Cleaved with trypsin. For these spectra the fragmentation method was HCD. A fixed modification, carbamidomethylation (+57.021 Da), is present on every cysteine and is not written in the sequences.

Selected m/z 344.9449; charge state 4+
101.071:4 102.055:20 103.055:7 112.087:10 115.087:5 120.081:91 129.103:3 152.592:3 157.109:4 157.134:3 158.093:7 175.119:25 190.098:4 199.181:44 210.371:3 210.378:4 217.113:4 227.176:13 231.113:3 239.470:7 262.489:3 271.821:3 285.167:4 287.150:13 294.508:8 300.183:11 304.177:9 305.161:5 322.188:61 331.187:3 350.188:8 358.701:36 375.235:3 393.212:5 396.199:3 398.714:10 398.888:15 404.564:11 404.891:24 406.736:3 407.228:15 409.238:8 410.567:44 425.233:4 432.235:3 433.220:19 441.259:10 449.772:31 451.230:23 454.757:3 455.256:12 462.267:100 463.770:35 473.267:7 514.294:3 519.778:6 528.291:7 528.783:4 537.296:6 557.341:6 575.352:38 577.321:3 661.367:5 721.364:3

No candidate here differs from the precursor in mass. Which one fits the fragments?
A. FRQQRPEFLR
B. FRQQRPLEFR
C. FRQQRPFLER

Pick B, FRQQRPLEFR.

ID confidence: 99%
Fragment assignments: 175.119 y1; 322.188 y2; 451.230 y3; 661.367 y5; 331.187 y5++; 409.238 y6++; 473.267 y7++; 537.296 y8++; 410.567 y9+++; 304.177 b2; 152.592 b2++; 432.235 b3; 358.701 b5++; 239.470 b5+++; 407.228 b6++; 271.821 b6+++; 463.770 b7++; 528.291 b8++; 157.109 y1-H2O; 158.093 y1-NH3; 305.161 y2-NH3; 433.220 y3-H2O; 217.113 y3-H2O++; 528.783 y8-NH3++; 287.150 b2-NH3; 350.188 b5-NH3++; 398.714 b6-NH3++; 455.256 b7-NH3++; 519.778 b8-NH3++; 285.167 int. RQ; 101.071 imm Q; 102.055 imm E; 112.087 imm R-NH3; 120.081 imm F